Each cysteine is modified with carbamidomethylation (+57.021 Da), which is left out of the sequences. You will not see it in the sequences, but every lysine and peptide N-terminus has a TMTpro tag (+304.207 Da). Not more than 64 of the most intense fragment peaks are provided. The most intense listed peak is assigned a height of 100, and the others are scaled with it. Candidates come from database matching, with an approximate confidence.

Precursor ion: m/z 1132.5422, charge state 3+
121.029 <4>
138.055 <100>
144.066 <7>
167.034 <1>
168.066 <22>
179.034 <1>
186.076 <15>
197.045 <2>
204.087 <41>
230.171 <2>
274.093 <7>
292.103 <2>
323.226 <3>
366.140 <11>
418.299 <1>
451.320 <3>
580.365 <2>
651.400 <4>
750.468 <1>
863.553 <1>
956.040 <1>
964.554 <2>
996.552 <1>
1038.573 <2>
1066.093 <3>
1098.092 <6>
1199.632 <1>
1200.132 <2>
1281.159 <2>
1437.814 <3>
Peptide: NM(ox)TLFSDLVAEK plus an N-glycan near 1404 Da; its composition is open
Estimated probability: 0.90
Not ruled out: none in contention
Identified fragments: 138.055: HexNAc fragment | 144.066: HexNAc fragment | 168.066: HexNAc-2H2O | 186.076: HexNAc-H2O | 204.087: HexNAc | 366.140: HexHexNAc | 451.320: y1 | 580.365: y2 | 651.400: y3 | 750.468: y4 | 863.553: y5 | 996.552: Y0++ | 1098.092: Y1++ | 1199.632: Y2++ | 1200.132: Y2++ isotope

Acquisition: The sample originates from Homo sapiens. Experimental condition: material: aortic valve leaflet; extract: guanidine HCl extract, glycopeptide enriched (HILIC-Z); multiplexed groups: control valve, noncalcified and calcified regions of diseased valve, pooled reference. For digestion, trypsin was used. The spectra come from Orbitrap Ascend, and fragmentation was by HCD.